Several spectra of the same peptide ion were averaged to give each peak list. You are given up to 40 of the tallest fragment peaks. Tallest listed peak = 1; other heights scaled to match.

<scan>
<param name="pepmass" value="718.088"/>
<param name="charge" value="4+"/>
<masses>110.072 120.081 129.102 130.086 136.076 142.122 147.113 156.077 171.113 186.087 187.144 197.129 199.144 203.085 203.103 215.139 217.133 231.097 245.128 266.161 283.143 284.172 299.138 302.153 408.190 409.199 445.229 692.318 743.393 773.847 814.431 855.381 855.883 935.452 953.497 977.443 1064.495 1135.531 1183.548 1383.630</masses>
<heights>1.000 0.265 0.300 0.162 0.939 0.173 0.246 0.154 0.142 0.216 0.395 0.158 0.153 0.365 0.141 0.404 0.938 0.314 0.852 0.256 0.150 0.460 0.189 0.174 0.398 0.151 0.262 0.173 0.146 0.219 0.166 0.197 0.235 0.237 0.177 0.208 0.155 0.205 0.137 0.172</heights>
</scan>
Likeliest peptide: ITTEIAN[Deamidated]ATPFYYAEDDHQQYLHK, probability 0.90
Modified residues: deamidation on N7
Chemical formula: C130H185N31O43
Calculated monoisotopic mass: 2868.3243 Da
Matched intensity: 78%
Cleavages seen: 10 of 23
Order not shown by the fragments: I1-T2, T3-E4, I5-T9, P10-F11, A14-E15, H18-L22
Annotated peaks:
| m/z | ion |
|---|---|
| 110.072 | imm(H) |
| 120.081 | imm(F) |
| 129.102 | y1-H2O |
| 130.086 | y1-NH3 |
| 136.076 | imm(Y) |
| 147.113 | y1 |
| 187.144 | a2 |
| 197.129 | b2-H2O |
| 203.103 | internal-TT |
| 215.139 | b2 |
| 217.133 | internal-PF-CO |
| 231.097 | internal-TE |
| 245.128 | internal-PF |
| 266.161 | y2-H2O |
| 284.172 | y2 |
| 408.190 | internal-PFY |
| 409.199 | internal-PFY iso1 |
| 445.229 | b4 |
| 692.318 | y11^2+ |
| 773.847 | y12^2+ |
| 855.381 | y13^2+ |
| 855.883 | y13^2+ iso1 |
| 953.497 | y7 |
| 977.443 | y15^2+ |
| 1183.548 | y9 |
| 1383.630 | y11 |

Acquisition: Material from Escherichia coli was analysed. How were the ions fragmented? By HCD.